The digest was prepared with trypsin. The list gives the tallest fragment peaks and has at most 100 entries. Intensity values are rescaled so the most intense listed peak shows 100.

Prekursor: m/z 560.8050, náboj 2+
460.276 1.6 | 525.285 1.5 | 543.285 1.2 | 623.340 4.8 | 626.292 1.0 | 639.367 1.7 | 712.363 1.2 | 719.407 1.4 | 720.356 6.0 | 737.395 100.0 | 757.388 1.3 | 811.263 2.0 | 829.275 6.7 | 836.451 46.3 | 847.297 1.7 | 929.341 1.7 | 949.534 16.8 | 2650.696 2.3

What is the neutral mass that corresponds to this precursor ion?
By the relation M = (m/z − 1.00728) × 2, M is 1119.595 Da.

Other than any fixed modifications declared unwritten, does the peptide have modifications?
None to report.

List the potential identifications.
1. GNLVNYLAEK - near certain

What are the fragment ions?
460.276 → y4
623.340 → y5
720.356 → y6-NH3
757.388 → b7-NH3
836.451 → y7
949.534 → y8